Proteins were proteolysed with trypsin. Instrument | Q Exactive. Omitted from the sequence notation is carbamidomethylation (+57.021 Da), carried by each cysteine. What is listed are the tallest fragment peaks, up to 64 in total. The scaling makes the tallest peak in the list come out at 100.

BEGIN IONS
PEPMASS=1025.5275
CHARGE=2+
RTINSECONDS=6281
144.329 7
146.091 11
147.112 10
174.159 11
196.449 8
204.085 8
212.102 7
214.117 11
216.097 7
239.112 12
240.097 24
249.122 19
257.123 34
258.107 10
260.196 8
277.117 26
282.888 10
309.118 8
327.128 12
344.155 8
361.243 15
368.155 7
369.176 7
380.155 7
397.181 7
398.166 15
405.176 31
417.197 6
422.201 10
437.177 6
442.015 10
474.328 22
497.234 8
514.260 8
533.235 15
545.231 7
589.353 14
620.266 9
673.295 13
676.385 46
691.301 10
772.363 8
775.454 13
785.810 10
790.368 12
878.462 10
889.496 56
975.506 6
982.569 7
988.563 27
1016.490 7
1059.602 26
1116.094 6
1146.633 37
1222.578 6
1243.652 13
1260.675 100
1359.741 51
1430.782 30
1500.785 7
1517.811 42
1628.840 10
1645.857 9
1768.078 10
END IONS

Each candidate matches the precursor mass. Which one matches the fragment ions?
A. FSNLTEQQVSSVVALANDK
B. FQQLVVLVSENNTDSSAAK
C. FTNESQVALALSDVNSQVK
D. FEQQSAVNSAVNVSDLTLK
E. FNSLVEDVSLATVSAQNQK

D, peptide FEQQSAVNSAVNVSDLTLK. The matched b and y ions number 1 for A, 2 for B, 2 for C, 22 for D and 2 for E.

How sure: 0.99
Ion assignments:
| m/z | ion |
|---|---|
| 147.11 | y1+ |
| 214.12 | internal-VN |
| 216.10 | internal-QS |
| 240.10 | internal-EQ-H2O |
| 249.12 | a2+ |
| 257.12 | internal-QQ |
| 258.11 | internal-EQ |
| 260.20 | y2+ |
| 277.12 | b2+ |
| 344.16 | internal-QQS |
| 361.24 | y3+ |
| 405.18 | b3+ |
| 417.20 | internal-SDLT |
| 474.33 | y4+ |
| 533.24 | b4+ |
| 589.35 | y5+ |
| 620.27 | b5+ |
| 673.30 | b6-H2O+ |
| 676.39 | y6+ |
| 691.30 | b6+ |
| 772.36 | b7-H2O+ |
| 775.45 | y7+ |
| 790.37 | b7+ |
| 878.46 | y17-H2O++ |
| 889.50 | y8+ |
| 988.56 | y9+ |
| 1059.60 | y10+ |
| 1146.63 | y11+ |
| 1243.65 | y12-NH3+ |
| 1260.68 | y12+ |
| 1359.74 | y13+ |
| 1430.78 | y14+ |
| 1500.79 | y15-NH3+ |
| 1517.81 | y15+ |
| 1628.84 | y16-NH3+ |
| 1645.86 | y16+ |